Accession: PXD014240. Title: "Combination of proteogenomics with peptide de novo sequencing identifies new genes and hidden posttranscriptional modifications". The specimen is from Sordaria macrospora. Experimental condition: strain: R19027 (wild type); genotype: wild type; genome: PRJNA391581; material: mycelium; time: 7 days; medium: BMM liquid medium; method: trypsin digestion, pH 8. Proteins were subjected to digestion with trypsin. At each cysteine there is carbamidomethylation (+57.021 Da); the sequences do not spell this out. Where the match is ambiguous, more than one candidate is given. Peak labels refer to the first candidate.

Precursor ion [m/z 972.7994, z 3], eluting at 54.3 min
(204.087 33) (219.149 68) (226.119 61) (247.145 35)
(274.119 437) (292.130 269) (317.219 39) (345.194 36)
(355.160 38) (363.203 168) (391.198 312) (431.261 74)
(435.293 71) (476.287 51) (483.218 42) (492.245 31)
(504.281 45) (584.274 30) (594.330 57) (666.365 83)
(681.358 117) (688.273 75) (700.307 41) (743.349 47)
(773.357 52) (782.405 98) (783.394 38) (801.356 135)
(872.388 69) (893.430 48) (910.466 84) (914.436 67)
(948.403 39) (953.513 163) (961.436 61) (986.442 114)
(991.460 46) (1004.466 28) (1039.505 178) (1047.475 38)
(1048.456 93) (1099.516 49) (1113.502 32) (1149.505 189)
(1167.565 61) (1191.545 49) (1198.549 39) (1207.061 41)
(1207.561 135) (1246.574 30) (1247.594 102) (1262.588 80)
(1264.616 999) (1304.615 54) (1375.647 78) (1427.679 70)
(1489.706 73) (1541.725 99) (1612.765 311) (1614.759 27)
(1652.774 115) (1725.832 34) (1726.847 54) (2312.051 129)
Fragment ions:
y3	317.219
y4	431.261
y5	594.330
y6	681.358
y7	782.405
y8	910.466
y9	1039.505
y10	1167.565
y11	1264.616
y12	1427.679
y13	1541.725
y14	1612.765
y15	1725.832
y21	2312.051
y22^2	1207.061
b3	292.130
b4	391.198
b5	504.281
b12	1191.545
b15	1489.706
b16	1652.774
y8-NH3	893.430
y11-NH3	1247.594
y22-NH3^2	1198.549
b3-H2O	274.119
a4	363.203
a5	476.287
internal FV-CO	219.149
internal PQ	226.119
internal FV	247.145
internal PQE	355.160
internal PQEQ	483.218
y15 M+1	1726.847
Putative peptide: GSFVITSSMSGHIANYPQEQTSYNVAK - 99%
Modified residues: none | Elemental formula: C127H194N34O43S | Calculated mass: 2915.3760 Da | Mass error: +0.1 ppm | Intensity explained: 68% | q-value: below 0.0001 | Taxon: Sordaria macrospora | Precursor neutral mass: 2915.376 Da